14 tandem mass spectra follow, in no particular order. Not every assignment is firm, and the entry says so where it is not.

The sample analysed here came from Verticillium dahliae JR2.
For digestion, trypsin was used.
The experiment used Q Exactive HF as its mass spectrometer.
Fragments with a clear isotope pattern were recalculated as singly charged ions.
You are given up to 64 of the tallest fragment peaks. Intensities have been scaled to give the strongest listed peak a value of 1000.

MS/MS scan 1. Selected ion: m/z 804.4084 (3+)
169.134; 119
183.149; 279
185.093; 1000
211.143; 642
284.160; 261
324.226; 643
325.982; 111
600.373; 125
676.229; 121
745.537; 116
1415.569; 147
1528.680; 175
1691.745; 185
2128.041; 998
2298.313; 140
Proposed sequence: SPVPLLIYLSGLTC(cam)TPDNATEK plus a sodium ion in place of a proton (+21.982 Da), site not determined
Posterior probability: 40%
Neutral mass: 2410.203 Da
Ions assigned: [(183.149, "int(PL-CO)"), (185.093, "b2"), (211.143, "int(PL)"), (284.160, "b3"), (324.226, "int(PLL)"), (600.373, "int(PLLIY)"), (1528.680, "y14"), (1691.745, "y15"), (2128.041, "y19")]

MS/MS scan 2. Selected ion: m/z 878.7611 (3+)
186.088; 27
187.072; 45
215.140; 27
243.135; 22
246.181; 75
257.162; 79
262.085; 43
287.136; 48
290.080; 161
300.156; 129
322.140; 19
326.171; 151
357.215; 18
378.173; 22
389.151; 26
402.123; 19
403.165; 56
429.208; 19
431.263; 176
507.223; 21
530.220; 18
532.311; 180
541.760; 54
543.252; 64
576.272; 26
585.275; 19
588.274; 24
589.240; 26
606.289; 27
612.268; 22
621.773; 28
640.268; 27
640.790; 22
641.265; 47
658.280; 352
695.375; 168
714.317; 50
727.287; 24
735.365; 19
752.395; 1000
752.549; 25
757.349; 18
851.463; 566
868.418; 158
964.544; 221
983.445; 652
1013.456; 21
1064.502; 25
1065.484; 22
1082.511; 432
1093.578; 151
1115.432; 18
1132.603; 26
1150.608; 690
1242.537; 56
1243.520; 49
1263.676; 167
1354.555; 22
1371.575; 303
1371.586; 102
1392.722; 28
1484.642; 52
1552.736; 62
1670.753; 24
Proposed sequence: (cam)-AKGDNDPLDVC(cam)EIGELVGYTGQVK
Posterior probability: 60%
Not ruled out: AK(cam)GDNDPLDVC(cam)EIGELVGYTGQVK - 10%
Neutral mass: 2633.261 Da
Ions assigned (first sequence): [(186.088, "int(GQ)"), (187.072, "int(GE)"), (215.140, "int(EI-CO)"), (243.135, "int(EI)"), (246.181, "y2"), (257.162, "b2"), (262.085, "int(C(cam)E-CO)"), (287.136, "int(TGQ)"), (290.080, "int(C(cam)E)"), (300.156, "int(EIG)"), (322.140, "int(GYT)"), (326.171, "int(DPL)"), (357.215, "y3-NH3"), (378.173, "b7^2"), (389.151, "int(VC(cam)E)"), (402.123, "int(GDND)"), (403.165, "int(C(cam)EI)"), (429.208, "b4"), (431.263, "y4"), (532.311, "y5"), (541.760, "b10^2"), (543.252, "b5"), (585.275, "int(PLDVC(cam))"), (621.773, "b11^2"), (640.268, "b6-H2O"), (658.280, "b6"), (695.375, "y6"), (714.317, "int(PLDVC(cam)E)"), (735.365, "y7-NH3"), (752.395, "y7"), (851.463, "y8"), (868.418, "b8"), (964.544, "y9"), (983.445, "b9"), (1064.502, "b10-H2O"), (1065.484, "b10-NH3"), (1082.511, "b10"), (1093.578, "y10"), (1132.603, "y11-H2O"), (1150.608, "y11"), (1242.537, "b11"), (1263.676, "y12"), (1354.555, "b12-NH3"), (1371.586, "b12"), (1392.722, "y13"), (1670.753, "b15")]

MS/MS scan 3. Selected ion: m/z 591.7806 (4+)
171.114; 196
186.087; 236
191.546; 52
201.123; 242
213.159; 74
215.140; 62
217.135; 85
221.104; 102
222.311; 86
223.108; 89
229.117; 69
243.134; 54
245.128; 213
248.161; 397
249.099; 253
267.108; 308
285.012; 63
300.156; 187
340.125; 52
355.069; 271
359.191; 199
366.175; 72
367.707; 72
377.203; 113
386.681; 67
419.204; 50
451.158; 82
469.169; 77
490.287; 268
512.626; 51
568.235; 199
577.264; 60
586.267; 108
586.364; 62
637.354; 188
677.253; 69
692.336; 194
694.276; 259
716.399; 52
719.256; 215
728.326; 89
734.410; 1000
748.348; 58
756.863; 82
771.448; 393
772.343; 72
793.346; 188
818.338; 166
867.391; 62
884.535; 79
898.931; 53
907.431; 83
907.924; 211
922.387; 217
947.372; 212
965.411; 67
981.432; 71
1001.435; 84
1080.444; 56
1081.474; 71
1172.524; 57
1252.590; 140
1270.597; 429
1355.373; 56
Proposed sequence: NAVEHSDVEIVAVNDPFIETK, carrying a calcium ion in place of two protons (+37.947 Da) at an undetermined site
Posterior probability: 90%
Protein's organism: Verticillium dahliae
Neutral mass: 2363.093 Da
Ions assigned: [(171.114, "int(AV)"), (186.087, "b2"), (201.123, "int(VE-CO)"), (213.159, "int(IV)"), (215.140, "int(EI-CO)"), (217.135, "int(PF-CO)"), (229.117, "int(VE)"), (243.134, "int(EI)"), (245.128, "int(PF)"), (248.161, "y2"), (249.099, "int(EH-H2O)"), (267.108, "int(EH)"), (300.156, "int(AVE)"), (340.125, "int(HSD)"), (359.191, "y3-H2O"), (366.175, "int(VEH)"), (367.707, "y6^2"), (377.203, "y3"), (469.169, "int(EHSD)"), (490.287, "y4"), (577.264, "y10-H2O^2"), (586.267, "y10^2"), (637.354, "y5"), (692.336, "y12^2"), (716.399, "y6-H2O"), (734.410, "y6"), (748.348, "y13-NH3^2"), (756.863, "y13^2"), (907.431, "y16^2"), (981.432, "b9"), (1001.435, "y8"), (1252.590, "y11-H2O"), (1270.597, "y11")]

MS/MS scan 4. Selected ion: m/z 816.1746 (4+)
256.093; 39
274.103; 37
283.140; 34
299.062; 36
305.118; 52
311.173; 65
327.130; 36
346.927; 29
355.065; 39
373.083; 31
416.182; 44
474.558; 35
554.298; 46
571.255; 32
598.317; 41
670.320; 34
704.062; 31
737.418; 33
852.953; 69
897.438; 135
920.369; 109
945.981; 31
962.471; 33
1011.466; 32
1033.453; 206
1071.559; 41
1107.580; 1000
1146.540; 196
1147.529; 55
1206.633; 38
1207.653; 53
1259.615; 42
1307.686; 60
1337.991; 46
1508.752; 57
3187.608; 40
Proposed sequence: AAADSAPEANLLIIANPVNSTVPIC(cam)AEVYKK, carrying a sodium ion in place of a proton (+21.982 Da) at an undetermined site
Posterior probability: 40%
Neutral mass: 3260.669 Da
Ions assigned: [(256.093, "int(ADS-H2O)"), (274.103, "int(ADS)"), (283.140, "int(ANP)"), (311.173, "int(NPV)"), (416.182, "b5"), (554.298, "y9^2"), (571.255, "int(PIC(cam)AE)"), (598.317, "int(PVNSTV)"), (670.320, "int(PIC(cam)AEV)"), (737.418, "y6"), (852.953, "y15^2"), (897.438, "y7"), (920.369, "b10"), (1033.453, "b11"), (1107.580, "y9"), (1146.540, "b12"), (1206.633, "y10"), (1259.615, "b13"), (1307.686, "y11"), (1508.752, "y13")]

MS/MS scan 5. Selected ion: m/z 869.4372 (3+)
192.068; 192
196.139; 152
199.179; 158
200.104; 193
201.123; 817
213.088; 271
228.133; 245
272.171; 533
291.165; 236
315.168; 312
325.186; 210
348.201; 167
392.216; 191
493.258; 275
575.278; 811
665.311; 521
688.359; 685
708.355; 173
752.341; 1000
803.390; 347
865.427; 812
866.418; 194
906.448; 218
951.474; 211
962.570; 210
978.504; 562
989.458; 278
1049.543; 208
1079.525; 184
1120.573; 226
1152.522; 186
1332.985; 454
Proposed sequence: not identified
Neutral mass: 2605.290 Da

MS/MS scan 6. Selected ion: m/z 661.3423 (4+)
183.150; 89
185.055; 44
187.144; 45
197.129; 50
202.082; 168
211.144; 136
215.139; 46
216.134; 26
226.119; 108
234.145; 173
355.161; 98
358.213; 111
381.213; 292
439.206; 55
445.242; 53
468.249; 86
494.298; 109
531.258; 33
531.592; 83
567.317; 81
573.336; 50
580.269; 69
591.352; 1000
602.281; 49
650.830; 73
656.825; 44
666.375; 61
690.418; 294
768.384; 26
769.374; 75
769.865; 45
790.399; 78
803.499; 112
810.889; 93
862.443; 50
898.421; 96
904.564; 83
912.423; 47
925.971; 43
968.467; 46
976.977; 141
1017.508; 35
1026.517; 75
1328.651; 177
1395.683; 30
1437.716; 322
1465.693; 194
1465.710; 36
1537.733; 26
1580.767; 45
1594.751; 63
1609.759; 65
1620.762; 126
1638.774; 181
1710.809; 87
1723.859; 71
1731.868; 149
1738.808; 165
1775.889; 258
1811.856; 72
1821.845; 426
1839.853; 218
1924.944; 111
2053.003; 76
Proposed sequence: unidentified
Neutral mass: 2641.340 Da

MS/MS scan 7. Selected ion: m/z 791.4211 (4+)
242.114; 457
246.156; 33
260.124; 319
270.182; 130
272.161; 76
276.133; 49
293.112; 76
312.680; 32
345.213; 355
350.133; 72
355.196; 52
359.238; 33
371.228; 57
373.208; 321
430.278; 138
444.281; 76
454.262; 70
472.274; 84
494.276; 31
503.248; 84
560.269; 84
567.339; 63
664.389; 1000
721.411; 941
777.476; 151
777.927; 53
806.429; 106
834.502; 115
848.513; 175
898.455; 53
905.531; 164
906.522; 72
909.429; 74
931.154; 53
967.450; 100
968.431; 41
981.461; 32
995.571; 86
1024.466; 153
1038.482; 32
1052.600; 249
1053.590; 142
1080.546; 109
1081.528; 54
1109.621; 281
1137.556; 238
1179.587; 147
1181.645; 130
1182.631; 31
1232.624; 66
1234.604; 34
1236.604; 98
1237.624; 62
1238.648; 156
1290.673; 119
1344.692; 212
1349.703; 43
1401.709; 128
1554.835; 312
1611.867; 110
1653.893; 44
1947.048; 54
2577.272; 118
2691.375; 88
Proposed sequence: TTGIVLDSGDGVTH(cam)VVPIYEGFALPHAIAR
Posterior probability: 55%
Not ruled out: TTGIVLD(cam)SGDGVTHVVPIYEGFALPHAIAR - 5%; TTGIVLDSGD(cam)GVTHVVPIYEGFALPHAIAR - 5%
Neutral mass: 3161.655 Da
Ions assigned (first sequence): [(242.114, "b3-H2O"), (246.156, "y2"), (260.124, "b3"), (270.182, "int(GIV)"), (272.161, "int(TGI)"), (276.133, "int(GFA)"), (293.112, "int(YE)"), (345.213, "a4"), (350.133, "int(YEG)"), (355.196, "b4-H2O"), (359.238, "y3"), (371.228, "int(TGIV)"), (373.208, "b4"), (430.278, "y4"), (444.281, "a5"), (454.262, "b5-H2O"), (472.274, "b5"), (494.276, "int(VTH(cam)V)"), (503.248, "int(PIYE)"), (560.269, "int(PIYEG)"), (567.339, "y5"), (664.389, "y6"), (777.476, "y7"), (777.927, "y14^2"), (848.513, "y8"), (995.571, "y9"), (1052.600, "y10"), (1181.645, "y11"), (1344.692, "y12"), (1554.835, "y14"), (1653.893, "y15"), (1947.048, "y17"), (2691.375, "y25")]

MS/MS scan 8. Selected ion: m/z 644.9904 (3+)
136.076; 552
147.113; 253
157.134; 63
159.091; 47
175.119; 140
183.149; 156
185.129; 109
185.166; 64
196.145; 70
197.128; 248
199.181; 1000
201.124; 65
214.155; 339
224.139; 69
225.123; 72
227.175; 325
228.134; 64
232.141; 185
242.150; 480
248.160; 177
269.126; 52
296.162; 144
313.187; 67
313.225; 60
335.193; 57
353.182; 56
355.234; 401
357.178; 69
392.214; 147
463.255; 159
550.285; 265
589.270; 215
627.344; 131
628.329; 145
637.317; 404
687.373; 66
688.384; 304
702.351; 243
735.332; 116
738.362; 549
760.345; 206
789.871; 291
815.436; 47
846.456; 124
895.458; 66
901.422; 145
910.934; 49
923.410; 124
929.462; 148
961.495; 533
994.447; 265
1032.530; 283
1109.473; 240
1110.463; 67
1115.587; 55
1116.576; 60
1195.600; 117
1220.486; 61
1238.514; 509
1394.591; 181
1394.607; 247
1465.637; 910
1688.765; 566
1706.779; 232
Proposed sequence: LLQLAGVEDAYTSSAGSTK and a sodium ion in place of a proton (+21.982 Da), position not fixed by the fragments
Posterior probability: 90%
Protein's organism: Verticillium dahliae
Neutral mass: 1931.949 Da
Ions assigned: [(136.076, "Y immonium"), (147.113, "y1"), (157.134, "int(LA-CO)"), (185.129, "int(LA)"), (199.181, "a2"), (214.155, "int(LQ-CO)"), (227.175, "b2"), (228.134, "int(AGV)"), (242.150, "int(LQ)"), (248.160, "y2"), (313.187, "int(QLA)"), (335.193, "y3"), (355.234, "b3"), (357.178, "int(AGVE)"), (392.214, "y4"), (463.255, "y5"), (550.285, "y6"), (637.317, "y7"), (738.362, "y8"), (789.871, "y16^2"), (901.422, "y9"), (961.495, "b9"), (1032.530, "b10"), (1109.473, "y11"), (1195.600, "b11"), (1238.514, "y12"), (1394.607, "y14"), (1465.637, "y15"), (1688.765, "y17-H2O"), (1706.779, "y17")]

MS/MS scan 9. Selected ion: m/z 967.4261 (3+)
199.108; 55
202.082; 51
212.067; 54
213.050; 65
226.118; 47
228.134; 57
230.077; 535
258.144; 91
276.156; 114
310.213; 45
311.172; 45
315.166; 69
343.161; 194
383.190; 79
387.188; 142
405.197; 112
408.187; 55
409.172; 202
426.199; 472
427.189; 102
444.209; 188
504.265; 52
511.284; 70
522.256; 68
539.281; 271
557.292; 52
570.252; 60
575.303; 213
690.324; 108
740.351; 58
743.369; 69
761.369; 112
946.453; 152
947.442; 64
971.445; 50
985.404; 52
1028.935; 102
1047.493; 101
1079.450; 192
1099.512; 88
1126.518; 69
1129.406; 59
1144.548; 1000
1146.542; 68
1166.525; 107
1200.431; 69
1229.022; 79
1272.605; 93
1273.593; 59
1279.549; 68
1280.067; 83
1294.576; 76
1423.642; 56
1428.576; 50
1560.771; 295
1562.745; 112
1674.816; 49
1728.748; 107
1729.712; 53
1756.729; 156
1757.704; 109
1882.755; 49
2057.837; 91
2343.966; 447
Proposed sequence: DNLTLWTSSDSGEAEGAPTGQADAVEEK plus a sodium ion in place of a proton (+21.982 Da), site not determined
Posterior probability: 90%
Protein's organism: Verticillium dahliae
Neutral mass: 2899.256 Da
Ions assigned: [(199.108, "int(PT)"), (202.082, "a2"), (212.067, "b2-H2O"), (213.050, "b2-NH3"), (226.118, "int(GAP)"), (228.134, "int(NL)"), (230.077, "b2"), (258.144, "y2-H2O"), (276.156, "y2"), (315.166, "a3"), (343.161, "b3"), (387.188, "y3-H2O"), (405.197, "y3"), (426.199, "b4-H2O"), (427.189, "b4-NH3"), (444.209, "b4"), (504.265, "y4"), (539.281, "b5-H2O"), (557.292, "b5"), (570.252, "int(PTGQAD)"), (575.303, "y5"), (690.324, "y6"), (743.369, "b6"), (761.369, "y7"), (946.453, "y9"), (985.404, "y20^2"), (1028.935, "y21^2"), (1047.493, "y10"), (1079.450, "y22^2"), (1126.518, "y11-H2O"), (1144.548, "y11"), (1229.022, "y24^2"), (1272.605, "y13"), (1279.549, "y25^2"), (1423.642, "y14"), (1756.729, "b17"), (1882.755, "y19"), (2343.966, "y23")]

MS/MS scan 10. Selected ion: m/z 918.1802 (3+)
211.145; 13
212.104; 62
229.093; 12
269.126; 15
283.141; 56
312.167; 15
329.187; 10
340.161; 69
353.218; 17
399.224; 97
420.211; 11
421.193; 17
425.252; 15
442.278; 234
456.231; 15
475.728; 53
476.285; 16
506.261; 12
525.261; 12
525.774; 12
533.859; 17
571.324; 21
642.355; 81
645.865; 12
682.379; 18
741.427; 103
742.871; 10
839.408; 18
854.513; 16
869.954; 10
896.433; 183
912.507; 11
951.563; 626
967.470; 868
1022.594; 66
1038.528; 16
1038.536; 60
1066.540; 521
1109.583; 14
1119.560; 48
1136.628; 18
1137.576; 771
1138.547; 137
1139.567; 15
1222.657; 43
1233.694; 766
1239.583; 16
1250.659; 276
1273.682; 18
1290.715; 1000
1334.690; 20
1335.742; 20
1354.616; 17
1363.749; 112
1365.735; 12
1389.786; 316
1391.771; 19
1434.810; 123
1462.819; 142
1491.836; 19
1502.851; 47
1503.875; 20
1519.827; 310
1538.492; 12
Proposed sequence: (cam)-GNARPTGGAGAVALLVGPNAPIVAEPGLR
Posterior probability: 65%
Neutral mass: 2751.519 Da
Ions assigned: [(211.145, "int(PI)"), (212.104, "int(PN)"), (229.093, "b2"), (269.126, "int(GPN)"), (283.141, "int(PNA)"), (340.161, "int(GPNA)"), (420.211, "b9^2"), (425.252, "y4-NH3"), (442.278, "y4"), (456.231, "b4"), (475.728, "b11-NH3^2"), (476.285, "y9^2"), (525.261, "b12-NH3^2"), (571.324, "y5"), (642.355, "y6"), (645.865, "y13^2"), (682.379, "b15^2"), (741.427, "y7"), (839.408, "b9"), (854.513, "y8"), (896.433, "b10"), (912.507, "precursor-NH3^3"), (951.563, "y9"), (967.470, "b11"), (1022.594, "y10"), (1066.540, "b12"), (1109.583, "a13"), (1119.560, "b13-H2O"), (1137.576, "b13"), (1222.657, "a14"), (1233.694, "y12"), (1250.659, "b14"), (1273.682, "y13-NH3"), (1290.715, "y13"), (1335.742, "a15"), (1363.749, "b15"), (1389.786, "y14"), (1434.810, "a16"), (1462.819, "b16"), (1491.836, "a17"), (1502.851, "y15"), (1519.827, "b17")]

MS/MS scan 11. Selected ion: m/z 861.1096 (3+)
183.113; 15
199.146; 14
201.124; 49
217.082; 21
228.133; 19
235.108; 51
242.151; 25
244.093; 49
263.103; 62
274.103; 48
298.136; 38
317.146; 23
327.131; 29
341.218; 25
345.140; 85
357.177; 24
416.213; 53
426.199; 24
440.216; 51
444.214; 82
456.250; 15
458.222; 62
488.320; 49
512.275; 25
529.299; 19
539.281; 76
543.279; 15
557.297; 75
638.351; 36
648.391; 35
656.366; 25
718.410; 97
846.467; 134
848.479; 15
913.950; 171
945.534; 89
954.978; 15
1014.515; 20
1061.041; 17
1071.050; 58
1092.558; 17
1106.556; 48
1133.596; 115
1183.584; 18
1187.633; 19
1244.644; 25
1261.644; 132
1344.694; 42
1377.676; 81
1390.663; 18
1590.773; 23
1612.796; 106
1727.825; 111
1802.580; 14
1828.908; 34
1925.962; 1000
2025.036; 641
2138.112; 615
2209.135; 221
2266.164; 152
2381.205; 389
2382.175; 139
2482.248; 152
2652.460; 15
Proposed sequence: VTDGALVVVDTVEGVC(cam)VQTETVLR + a sodium ion in place of a proton (+21.982 Da) (site open)
Posterior probability: 90%
Protein's organism: Verticillium dahliae
Neutral mass: 2580.307 Da
Ions assigned: [(183.113, "b2-H2O"), (199.146, "int(VV)"), (201.124, "b2"), (217.082, "int(TD)"), (228.133, "int(VQ)"), (242.151, "int(GAL)"), (244.093, "int(DGA)"), (274.103, "int(TDG)"), (298.136, "b3-H2O"), (341.218, "int(GALV)"), (345.140, "int(TDGA)"), (357.177, "int(DGAL)"), (416.213, "a5"), (426.199, "b5-H2O"), (444.214, "b5"), (458.222, "int(VQTE)"), (488.320, "y4"), (529.299, "a6"), (539.281, "b6-H2O"), (557.297, "b6"), (638.351, "b7-H2O"), (656.366, "b7"), (718.410, "y6"), (846.467, "y7"), (913.950, "y16^2"), (945.534, "y8"), (954.978, "y17-NH3^2"), (1061.041, "y19-NH3^2"), (1133.596, "y21^2"), (1244.644, "y11-NH3"), (1261.644, "y11"), (1377.676, "b14"), (1612.796, "y14"), (1727.825, "y15"), (1925.962, "y17"), (2025.036, "y18"), (2138.112, "y19"), (2209.135, "y20"), (2266.164, "y21"), (2381.205, "y22"), (2482.248, "y23")]

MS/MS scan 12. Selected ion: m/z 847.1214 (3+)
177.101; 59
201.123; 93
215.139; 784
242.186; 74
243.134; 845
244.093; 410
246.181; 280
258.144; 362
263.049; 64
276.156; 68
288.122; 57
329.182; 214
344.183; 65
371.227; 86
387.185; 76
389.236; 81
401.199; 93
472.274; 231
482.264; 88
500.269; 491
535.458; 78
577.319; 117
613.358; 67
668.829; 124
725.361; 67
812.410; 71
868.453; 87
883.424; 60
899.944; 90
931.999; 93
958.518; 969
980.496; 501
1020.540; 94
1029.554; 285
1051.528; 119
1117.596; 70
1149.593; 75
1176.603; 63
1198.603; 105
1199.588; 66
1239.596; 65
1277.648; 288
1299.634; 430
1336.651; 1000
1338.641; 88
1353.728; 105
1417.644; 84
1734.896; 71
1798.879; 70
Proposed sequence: IETGVLKPGM(ox)VVTFAPANVTTEVK and a sodium ion in place of a proton (+21.982 Da), position not fixed by the fragments
Posterior probability: 85%
Neutral mass: 2538.342 Da
Ions assigned: [(201.123, "int(VT)"), (215.139, "a2"), (242.186, "int(LK)"), (243.134, "b2"), (246.181, "y2"), (258.144, "int(TGV)"), (344.183, "b3"), (371.227, "b7^2"), (387.185, "int(ETGV)"), (401.199, "b4"), (472.274, "a5"), (482.264, "b5-H2O"), (500.269, "b5"), (613.358, "b6"), (812.410, "y7"), (899.944, "y17^2"), (980.496, "y9"), (1020.540, "y19^2"), (1051.528, "y10"), (1198.603, "y11"), (1299.634, "y12"), (1734.896, "y17-CH4SO"), (1798.879, "y17")]

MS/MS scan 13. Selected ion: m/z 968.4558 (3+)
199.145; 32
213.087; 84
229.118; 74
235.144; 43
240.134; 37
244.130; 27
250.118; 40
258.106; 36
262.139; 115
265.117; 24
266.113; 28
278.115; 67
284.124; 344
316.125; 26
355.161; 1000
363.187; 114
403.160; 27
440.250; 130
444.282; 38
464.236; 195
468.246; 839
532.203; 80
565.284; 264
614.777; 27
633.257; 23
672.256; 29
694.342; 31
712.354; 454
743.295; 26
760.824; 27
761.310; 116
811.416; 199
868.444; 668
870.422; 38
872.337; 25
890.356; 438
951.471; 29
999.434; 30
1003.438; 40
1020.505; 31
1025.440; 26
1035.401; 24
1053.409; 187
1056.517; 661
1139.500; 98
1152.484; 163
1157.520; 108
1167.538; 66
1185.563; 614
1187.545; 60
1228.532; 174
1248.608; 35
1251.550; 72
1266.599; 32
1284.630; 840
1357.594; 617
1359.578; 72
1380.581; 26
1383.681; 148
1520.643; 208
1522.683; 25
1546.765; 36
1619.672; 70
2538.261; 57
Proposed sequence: DPAAIPW(diox)SETGAEYVVESTGVFTTTDK
Posterior probability: 85%
Modifications: dioxidation on W7
Backbone bonds with an ion: 19 of 26
Neutral mass: 2902.346 Da
Stretches of unproven order: D1-P2, P6-E9, T10-G11, S18-T19, D26-K27
Ions assigned: [(199.145, "int(VV)"), (213.087, "b2"), (229.118, "int(VE)"), (240.134, "int(PAA)"), (244.130, "y2-H2O"), (258.106, "int(GAE)"), (262.139, "y2"), (266.113, "b3-H2O"), (284.124, "b3"), (355.161, "b4"), (363.187, "y3"), (403.160, "int(PW(diox)S)"), (440.250, "a5"), (464.236, "y4"), (468.246, "b5"), (532.203, "int(PW(diox)SE)"), (565.284, "y5"), (694.342, "y6-H2O"), (712.354, "y6"), (811.416, "y7"), (868.444, "y8"), (951.471, "y9-H2O"), (999.434, "b9"), (1056.517, "y10"), (1139.500, "b11-H2O"), (1157.520, "b11"), (1167.538, "y11-H2O"), (1185.563, "y11"), (1228.532, "b12"), (1284.630, "y12"), (1357.594, "b13"), (1383.681, "y13"), (1520.643, "b14"), (1546.765, "y14")]

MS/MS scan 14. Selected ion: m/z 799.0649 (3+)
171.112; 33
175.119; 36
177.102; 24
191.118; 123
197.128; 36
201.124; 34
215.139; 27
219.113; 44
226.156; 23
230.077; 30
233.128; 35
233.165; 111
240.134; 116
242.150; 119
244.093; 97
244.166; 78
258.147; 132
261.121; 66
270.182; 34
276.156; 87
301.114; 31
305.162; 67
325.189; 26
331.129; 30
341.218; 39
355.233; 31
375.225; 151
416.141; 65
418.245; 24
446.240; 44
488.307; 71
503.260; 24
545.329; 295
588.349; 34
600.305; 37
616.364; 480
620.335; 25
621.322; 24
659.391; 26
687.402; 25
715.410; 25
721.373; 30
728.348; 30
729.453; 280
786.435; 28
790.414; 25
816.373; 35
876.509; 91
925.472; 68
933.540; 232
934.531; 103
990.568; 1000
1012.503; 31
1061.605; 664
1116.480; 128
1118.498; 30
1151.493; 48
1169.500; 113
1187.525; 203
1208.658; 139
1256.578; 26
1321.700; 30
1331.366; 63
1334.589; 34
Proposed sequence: EKINDTN(deam)GAGDAFAGGFLAGLVEK
Posterior probability: 95%
Modifications: deamidation on N7
Backbone bonds with an ion: 15 of 23
Neutral mass: 2394.173 Da
Stretches of unproven order: E1-K2, I3-D5, T6-N7, G8-D11, E23-K24
Ions assigned: [(171.112, "int(GL)"), (191.118, "int(AF-CO)"), (219.113, "int(AF)"), (230.077, "int(ND)"), (240.134, "b2-H2O"), (242.150, "int(LAG)"), (244.093, "int(N(deam)GA)"), (258.147, "b2"), (270.182, "int(GLV)"), (276.156, "y2"), (301.114, "int(N(deam)GAG)"), (341.218, "int(AGLV)"), (355.233, "int(LAGL)"), (375.225, "y3"), (488.307, "y4"), (545.329, "y5"), (600.305, "b5"), (616.364, "y6"), (729.453, "y7"), (790.414, "y17^2"), (816.373, "b7"), (876.509, "y8"), (933.540, "y9"), (990.568, "y10"), (1061.605, "y11"), (1116.480, "b11"), (1169.500, "b12-H2O"), (1187.525, "b12"), (1208.658, "y12"), (1334.589, "b13")]